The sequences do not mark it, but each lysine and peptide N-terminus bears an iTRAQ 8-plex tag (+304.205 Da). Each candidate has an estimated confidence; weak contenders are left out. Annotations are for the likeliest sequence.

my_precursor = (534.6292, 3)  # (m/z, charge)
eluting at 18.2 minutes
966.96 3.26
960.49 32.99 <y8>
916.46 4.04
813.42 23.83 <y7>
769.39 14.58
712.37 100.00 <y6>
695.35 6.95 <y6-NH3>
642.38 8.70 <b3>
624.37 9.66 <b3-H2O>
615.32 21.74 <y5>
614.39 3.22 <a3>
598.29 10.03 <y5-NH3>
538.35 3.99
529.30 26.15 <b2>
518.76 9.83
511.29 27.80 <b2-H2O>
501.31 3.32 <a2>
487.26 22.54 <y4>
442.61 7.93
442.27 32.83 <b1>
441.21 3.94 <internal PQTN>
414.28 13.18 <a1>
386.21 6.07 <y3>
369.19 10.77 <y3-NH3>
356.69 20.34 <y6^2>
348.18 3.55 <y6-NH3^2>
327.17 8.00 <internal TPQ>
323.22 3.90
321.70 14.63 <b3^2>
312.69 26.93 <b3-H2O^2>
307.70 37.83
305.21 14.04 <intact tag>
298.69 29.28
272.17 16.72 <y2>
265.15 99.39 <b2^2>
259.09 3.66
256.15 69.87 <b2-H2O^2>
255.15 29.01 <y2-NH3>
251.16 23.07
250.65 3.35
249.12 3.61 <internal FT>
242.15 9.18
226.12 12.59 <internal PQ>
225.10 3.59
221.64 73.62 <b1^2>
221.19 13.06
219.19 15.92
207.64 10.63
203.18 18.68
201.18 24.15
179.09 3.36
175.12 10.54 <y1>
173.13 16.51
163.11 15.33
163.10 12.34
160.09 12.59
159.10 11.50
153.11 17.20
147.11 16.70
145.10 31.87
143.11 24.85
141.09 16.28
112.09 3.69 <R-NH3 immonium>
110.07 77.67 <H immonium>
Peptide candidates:
- HSIFTPQTNPR | 0.99
Elemental formula: C64[13C]7H112N21[15N]O20 | Monoisotopic mass: 1600.8628 Da | Explained intensity: 67% | Cleavages seen: 10 of 10 | Precursor neutral mass: 1600.866 Da | Residues the ladder does not order: none

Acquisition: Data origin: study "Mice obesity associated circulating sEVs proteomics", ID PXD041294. Protein digestion was performed with trypsin. The instrument was Q Exactive.